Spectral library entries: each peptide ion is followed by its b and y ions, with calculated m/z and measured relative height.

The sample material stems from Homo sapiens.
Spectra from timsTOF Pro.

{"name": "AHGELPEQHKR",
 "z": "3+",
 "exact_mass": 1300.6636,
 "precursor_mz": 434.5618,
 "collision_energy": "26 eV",
 "peaks": [[209.1033, 43, "b2"], [303.2139, 27, "y2"], [349.1906, 33, "y5(2+)"], [395.1674, 19, "b4"], [397.7170, 74, "y6(2+)"], [440.2728, 93, "y3"], [454.2591, 39, "y7(2+)"], [500.2358, 45, "b9(2+)"], [508.2514, 42, "b5"], [547.2911, 45, "y9(2+)"], [568.3314, 60, "y4"], [697.3740, 80, "y5"], [734.3468, 19, "b7"], [794.4268, 100, "y6"], [907.5108, 31, "y7"]]}

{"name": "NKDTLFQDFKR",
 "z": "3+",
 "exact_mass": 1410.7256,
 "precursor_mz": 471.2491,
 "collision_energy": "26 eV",
 "peaks": [[225.6448, 75, "y3(2+)"], [243.1452, 45, "b2"], [283.1583, 34, "y4(2+)"], [303.2139, 42, "y2"], [358.1721, 7, "b3"], [360.1898, 17, "b6(2+)"], [420.7218, 21, "y6(2+)"], [424.2191, 6, "b7(2+)"], [450.2823, 100, "y3"], [459.2198, 34, "b4"], [477.2638, 41, "y7(2+)"], [527.7877, 15, "y8(2+)"], [555.2667, 24, "b9(2+)"], [565.3093, 89, "y4"], [572.3038, 51, "b5"], [585.3011, 35, "y9(2+)"], [649.3486, 31, "y10(2+)"], [693.3679, 84, "y5"], [719.3723, 6, "b6"], [840.4363, 71, "y6"], [953.5203, 27, "y7"], [1054.5680, 24, "y8"]]}

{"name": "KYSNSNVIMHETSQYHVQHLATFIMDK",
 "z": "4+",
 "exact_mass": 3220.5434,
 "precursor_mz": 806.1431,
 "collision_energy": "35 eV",
 "peaks": [[262.1397, 33, "y2"], [393.1802, 93, "y3"], [493.2405, 45, "b4"], [506.2643, 29, "y4"], [587.7873, 37, "b10(2+)"], [602.3132, 48, "y10(2+)"], [651.8474, 64, "y11(2+)"], [653.3327, 30, "y5"], [694.3155, 77, "b6"], [720.3768, 27, "y12(2+)"], [754.3804, 26, "y6"], [793.3839, 16, "b7"], [801.9085, 74, "y13(2+)"], [810.3777, 100, "b14(2+)"], [825.4175, 44, "y7"], [891.9094, 17, "b15(2+)"], [906.4680, 42, "b8"], [959.9777, 24, "y16(2+)"], [960.4389, 53, "b16(2+)"], [1009.9731, 47, "b17(2+)"], [1024.4989, 85, "y17(2+)"], [1037.5084, 12, "b9"], [1075.5604, 57, "y9"], [1093.0284, 50, "y18(2+)"], [1174.5674, 24, "b10"], [1215.0907, 99, "y20(2+)"]]}

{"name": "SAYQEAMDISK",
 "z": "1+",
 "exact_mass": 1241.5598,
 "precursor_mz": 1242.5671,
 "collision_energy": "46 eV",
 "peaks": [[462.2558, 81, "y4"], [579.2409, 90, "b5"], [593.2963, 43, "y5"], [650.2780, 36, "b6"], [664.3334, 19, "y6"], [781.3185, 84, "b7"], [793.3760, 76, "y7"], [896.3455, 43, "b8"], [1009.4295, 76, "b9"], [1096.4615, 100, "b10"]]}